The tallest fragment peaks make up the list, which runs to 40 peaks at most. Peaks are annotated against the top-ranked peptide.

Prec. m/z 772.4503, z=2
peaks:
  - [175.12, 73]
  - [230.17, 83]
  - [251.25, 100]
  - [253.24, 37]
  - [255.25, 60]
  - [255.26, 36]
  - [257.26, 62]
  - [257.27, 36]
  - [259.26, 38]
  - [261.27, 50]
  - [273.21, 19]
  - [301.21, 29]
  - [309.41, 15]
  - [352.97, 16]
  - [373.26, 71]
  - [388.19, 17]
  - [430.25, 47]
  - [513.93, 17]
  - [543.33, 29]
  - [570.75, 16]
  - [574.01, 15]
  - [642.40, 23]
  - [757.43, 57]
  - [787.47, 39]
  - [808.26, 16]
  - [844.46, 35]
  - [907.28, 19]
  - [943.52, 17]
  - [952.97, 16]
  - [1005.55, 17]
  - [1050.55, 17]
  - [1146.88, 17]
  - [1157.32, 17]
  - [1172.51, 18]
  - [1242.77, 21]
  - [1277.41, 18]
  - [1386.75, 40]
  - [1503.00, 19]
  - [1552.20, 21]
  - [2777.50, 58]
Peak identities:
  175.12 y1
  373.26 y3
  787.47 y7
  301.21 b1
  430.25 b2
  543.33 b3
  642.40 b4
  757.43 b5
  844.46 b6
  943.52 b7
  273.21 a1
  230.17 whole tag
Sequence: [+229.1629]-AELVDSVLDVVR
Reliability: 0.99
Modified residues: a TMT 6/10/11-plex tag on the N-terminus | Precursor mass error: +2.6 ppm | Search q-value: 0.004 | Observed mass: 1542.886 Da | Peptide ends: one end was not made by the enzyme | Order not shown by the fragments: L8-D9

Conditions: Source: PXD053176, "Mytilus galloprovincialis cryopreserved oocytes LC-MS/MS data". The sample derives from Mytilus galloprovincialis. The sample: material: oocytes; multiplexed conditions: seawater control, DMSO 1.5 M, ethylene glycol 1.5 M, each cryoprotectant with flash freezing or monitored slow freezing; fraction: 4. Proteins were proteolysed with trypsin. The mass spectrometer used for acquisition was LTQ Orbitrap Elite.